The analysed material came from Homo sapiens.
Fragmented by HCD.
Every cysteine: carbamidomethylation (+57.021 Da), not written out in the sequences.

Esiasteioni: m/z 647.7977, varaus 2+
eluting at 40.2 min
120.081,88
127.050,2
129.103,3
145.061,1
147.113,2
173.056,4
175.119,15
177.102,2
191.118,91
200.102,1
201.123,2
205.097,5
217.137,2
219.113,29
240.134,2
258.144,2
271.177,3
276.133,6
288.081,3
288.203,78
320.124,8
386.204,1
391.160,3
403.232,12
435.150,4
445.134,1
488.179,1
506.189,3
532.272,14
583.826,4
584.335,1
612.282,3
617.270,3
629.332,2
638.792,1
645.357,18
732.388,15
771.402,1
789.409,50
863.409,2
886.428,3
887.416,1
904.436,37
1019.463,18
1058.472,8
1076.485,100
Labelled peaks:
y1: 175.119
y2: 288.203
y3: 403.232
y4: 532.272
y5: 645.357
y6: 732.388
y7: 789.409
y8: 904.436
y9: 1019.463
y10: 1076.485
y11^2+: 612.282
b2: 219.113
b3: 276.133
b4: 391.160
b5: 506.189
y2-NH3: 271.177
y3-NH3: 386.204
y7-H2O: 771.402
y8-H2O: 886.428
y8-NH3: 887.416
y10-H2O: 1058.472
b5-H2O: 488.179
a2: 191.118
parent-H2O^2+: 638.792
int. GS-H2O: 127.050
int. GS: 145.061
int. GD: 173.056
int. FG-CO: 177.102
int. SL: 201.123
int. FG: 205.097
int. GSL-H2O: 240.134
int. GSL: 258.144
int. GDD: 288.081
int. FGD: 320.124
int. FGDD: 435.150
F immonium: 120.081
Proposed peptide: AFGDDGSLEDIR
Probability: 0.99
Calculated monoisotopic mass: 1293.5837 Da
Mass error: -2.2 ppm
Cleavages seen: 11 of 11
Observed mass: 1293.581 Da